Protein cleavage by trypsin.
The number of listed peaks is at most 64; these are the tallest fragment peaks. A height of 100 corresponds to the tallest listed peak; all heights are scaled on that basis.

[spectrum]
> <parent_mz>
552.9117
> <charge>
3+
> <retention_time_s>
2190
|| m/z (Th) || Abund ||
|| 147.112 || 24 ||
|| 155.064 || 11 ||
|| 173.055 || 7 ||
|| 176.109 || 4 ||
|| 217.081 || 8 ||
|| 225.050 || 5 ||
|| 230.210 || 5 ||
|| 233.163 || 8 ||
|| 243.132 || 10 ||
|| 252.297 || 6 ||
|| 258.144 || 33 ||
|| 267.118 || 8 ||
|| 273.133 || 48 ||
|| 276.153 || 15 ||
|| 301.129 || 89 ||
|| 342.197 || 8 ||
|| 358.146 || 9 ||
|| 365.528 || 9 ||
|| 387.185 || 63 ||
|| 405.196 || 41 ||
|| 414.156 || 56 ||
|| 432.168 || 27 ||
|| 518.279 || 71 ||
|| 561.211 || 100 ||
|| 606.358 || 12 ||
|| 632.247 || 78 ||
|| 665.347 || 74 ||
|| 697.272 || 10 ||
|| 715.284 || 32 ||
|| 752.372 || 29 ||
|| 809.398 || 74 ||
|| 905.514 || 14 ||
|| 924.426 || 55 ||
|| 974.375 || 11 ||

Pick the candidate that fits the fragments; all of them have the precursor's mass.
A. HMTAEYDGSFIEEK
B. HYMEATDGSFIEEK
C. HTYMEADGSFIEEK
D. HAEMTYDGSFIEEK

B, HYMEATDGSFIEEK.

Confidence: confident
Fragment annotation:
| m/z | ion |
|---|---|
| 147.112 | y1 |
| 173.055 | int(DG) |
| 217.081 | int(TD) |
| 243.132 | int(IE) |
| 258.144 | y2-H2O |
| 273.133 | a2 |
| 276.153 | y2 |
| 301.129 | b2 |
| 358.146 | b6-H2O++ |
| 387.185 | y3-H2O |
| 405.196 | y3 |
| 414.156 | b3-H2O |
| 432.168 | b3 |
| 518.279 | y4 |
| 561.211 | b4 |
| 632.247 | b5 |
| 665.347 | y5 |
| 715.284 | b6-H2O |
| 752.372 | y6 |
| 809.398 | y7 |
| 924.426 | y8 |